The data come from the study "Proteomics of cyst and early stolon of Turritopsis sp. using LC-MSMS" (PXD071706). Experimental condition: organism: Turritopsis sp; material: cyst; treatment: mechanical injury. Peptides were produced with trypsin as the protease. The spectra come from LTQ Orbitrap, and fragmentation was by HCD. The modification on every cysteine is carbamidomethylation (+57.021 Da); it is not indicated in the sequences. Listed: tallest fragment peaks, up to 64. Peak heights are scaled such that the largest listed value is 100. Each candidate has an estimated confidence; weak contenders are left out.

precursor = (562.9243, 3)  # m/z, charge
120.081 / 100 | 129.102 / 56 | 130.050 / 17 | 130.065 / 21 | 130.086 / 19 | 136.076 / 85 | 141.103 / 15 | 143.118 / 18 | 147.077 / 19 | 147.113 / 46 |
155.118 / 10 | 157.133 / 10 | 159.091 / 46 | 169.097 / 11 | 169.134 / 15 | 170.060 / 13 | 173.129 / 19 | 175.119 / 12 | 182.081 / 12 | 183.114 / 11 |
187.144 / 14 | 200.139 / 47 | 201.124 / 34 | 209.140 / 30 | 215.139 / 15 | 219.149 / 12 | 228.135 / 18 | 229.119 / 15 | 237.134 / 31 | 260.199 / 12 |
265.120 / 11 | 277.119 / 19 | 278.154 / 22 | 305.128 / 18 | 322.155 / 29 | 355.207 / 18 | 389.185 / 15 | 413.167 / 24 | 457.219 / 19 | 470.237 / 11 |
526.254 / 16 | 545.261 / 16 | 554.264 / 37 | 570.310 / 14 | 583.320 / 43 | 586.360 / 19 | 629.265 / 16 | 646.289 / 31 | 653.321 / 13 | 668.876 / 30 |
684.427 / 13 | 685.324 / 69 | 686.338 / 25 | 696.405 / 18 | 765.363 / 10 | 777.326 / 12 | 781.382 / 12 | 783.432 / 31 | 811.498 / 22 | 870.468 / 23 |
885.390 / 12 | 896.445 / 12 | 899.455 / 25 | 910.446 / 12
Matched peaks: y_1 +K = 147.11; y_2 +M = 278.15; y_4 +FE = 554.26; b_3 +KME = 389.19; b_5 +QE = 646.29; b_6 +M = 777.33; y_1-18 = 129.10; y_1-17 = 130.09; b_5-17 = 629.27; immonium F = 120.08
Possible peptides:
1. KMEQEMEQVFEMK [very strong, 99%]
Modified residues: none | Formula: C71H115N17O24S3 | Calculated monoisotopic mass: 1685.7463 Da | Precursor mass error: +2.8 ppm | Matched intensity: 24% | Bond coverage: 6 of 12 | Precursor neutral mass: 1685.751 Da | Residues whose order the peaks leave open: K1-E3, Q4-E5, E7-V9, F10-E11